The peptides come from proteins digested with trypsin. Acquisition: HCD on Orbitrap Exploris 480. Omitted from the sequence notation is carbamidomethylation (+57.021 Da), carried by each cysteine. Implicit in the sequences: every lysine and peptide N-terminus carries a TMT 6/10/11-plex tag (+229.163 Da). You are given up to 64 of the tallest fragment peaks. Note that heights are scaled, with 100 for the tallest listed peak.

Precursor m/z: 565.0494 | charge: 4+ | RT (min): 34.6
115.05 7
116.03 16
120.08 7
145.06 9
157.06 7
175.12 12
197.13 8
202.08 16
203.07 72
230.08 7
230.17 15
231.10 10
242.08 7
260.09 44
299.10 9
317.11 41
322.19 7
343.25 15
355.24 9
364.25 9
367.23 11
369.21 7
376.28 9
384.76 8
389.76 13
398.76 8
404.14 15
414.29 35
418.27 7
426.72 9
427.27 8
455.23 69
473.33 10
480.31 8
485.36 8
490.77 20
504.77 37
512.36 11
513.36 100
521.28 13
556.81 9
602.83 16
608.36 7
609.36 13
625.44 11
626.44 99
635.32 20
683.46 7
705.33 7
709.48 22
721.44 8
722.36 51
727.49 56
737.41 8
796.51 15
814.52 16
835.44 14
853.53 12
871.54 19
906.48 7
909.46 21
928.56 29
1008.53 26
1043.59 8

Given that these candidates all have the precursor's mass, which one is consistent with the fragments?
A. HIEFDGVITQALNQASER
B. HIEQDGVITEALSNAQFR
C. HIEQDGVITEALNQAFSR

B, peptide HIEQDGVITEALSNAQFR.

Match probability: 0.99
Interpreted peaks:
mz,ion
175.12,y1
322.19,y2
521.28,y4
635.32,y5
722.36,y6
835.44,y7
906.48,y8
367.23,b1
480.31,b2
609.36,b3
737.41,b4
369.21,b4^2
426.72,b5^2
909.46,b6
455.23,b6^2
1008.53,b7
504.77,b7^2
705.33,y6-17
602.83,b9-18^2
120.08,Imm-F
230.17,cleaved tag